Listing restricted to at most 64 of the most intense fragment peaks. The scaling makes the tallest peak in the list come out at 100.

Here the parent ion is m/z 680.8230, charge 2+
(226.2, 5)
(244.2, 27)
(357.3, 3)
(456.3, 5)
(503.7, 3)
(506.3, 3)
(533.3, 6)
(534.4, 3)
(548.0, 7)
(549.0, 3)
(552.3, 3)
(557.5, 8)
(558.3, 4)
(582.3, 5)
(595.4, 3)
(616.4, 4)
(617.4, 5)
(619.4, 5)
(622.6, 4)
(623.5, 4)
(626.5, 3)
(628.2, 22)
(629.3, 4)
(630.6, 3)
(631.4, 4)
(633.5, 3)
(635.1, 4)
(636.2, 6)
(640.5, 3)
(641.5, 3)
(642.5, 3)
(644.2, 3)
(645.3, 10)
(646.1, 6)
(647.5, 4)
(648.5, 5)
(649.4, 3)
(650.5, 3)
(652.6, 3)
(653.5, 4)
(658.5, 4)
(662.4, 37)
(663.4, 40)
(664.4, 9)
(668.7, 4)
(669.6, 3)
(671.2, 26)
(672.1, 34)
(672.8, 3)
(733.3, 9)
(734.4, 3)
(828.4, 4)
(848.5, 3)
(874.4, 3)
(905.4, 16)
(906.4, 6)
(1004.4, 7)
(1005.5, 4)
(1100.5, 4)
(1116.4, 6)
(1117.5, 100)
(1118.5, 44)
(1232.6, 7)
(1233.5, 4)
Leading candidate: KDIVGDAEC(pam)DPK
Assignment confidence: medium
Precursor neutral mass: 1359.631 Da
Fragment annotation: 244.2 is b2 or y2, 357.3 is b3, 456.3 is b4, 533.3 is y4, 628.2 is b6, 629.3 is b6 iso1, 645.3 is y5-NH3, 662.4 is y5, 672.1 is prec-H2O^2+, 733.3 is y6, 734.4 is y6 iso1, 828.4 is b8, 848.5 is y7, 905.4 is y8, 906.4 is y8 iso1, 1004.4 is y9, 1005.5 is y9 iso1, 1117.5 is y10 or b10, 1232.6 is y11, 1233.5 is y11 iso1

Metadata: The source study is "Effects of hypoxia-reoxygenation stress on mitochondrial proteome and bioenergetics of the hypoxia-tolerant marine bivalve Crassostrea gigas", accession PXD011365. Material from Magallana gigas was analysed. Sample conditions: material: gill mitochondria; extract: phosphoprotein-enriched mitochondrial proteins. Digestion enzyme: trypsin. Frag. method: CID. Fragment masses are of low resolution, good to about 0.5 m/z.